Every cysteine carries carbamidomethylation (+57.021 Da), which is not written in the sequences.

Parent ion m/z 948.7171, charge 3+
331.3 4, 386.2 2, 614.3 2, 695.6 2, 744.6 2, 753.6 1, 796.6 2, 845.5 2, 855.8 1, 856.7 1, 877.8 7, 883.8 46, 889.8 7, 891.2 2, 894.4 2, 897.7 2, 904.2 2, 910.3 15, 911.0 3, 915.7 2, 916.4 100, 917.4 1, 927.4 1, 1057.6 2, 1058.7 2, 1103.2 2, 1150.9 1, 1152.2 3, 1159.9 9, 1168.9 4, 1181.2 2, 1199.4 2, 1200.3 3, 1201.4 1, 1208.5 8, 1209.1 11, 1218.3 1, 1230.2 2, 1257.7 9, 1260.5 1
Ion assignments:
  331.3 y3
  614.3 b6
  877.8 y23+++
  916.4 p-H3PO4+++
  1152.2 b21-H3PO4++
  1181.2 y21-H3PO4++
  1208.5 b22-H3PO4++
  1257.7 b22++
Leading candidate: RGGDVES(ph)GKSEHADS(ph)DSDTFYIPSK [0.35] or RGGDVES(ph)GKS(ph)EHADSDSDTFYIPSK [0.35] or RGGDVESGKS(ph)EHADS(ph)DSDTFYIPSK [0.15]
The doubt is over which residue is modified.

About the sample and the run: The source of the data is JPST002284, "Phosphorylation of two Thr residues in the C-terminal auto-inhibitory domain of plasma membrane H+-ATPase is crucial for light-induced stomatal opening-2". Sample origin: Arabidopsis thaliana. Phosphoproteome analysis of Arabidopsis guard cell protoplasts from wild type and phot1-5 phot2-1 mutant, kept under red light with or without a blue light pulse. The aim is to find which H+-ATPase sites are phosphorylated in response to blue light in a phototropin-dependent way. The sample: material: guard cell protoplasts; extract: phosphopeptide enrichment (HAMMOC titania). Digestion enzyme: trypsin. MS instrument: LTQ Orbitrap. Fragment tolerance: 0.5 m/z.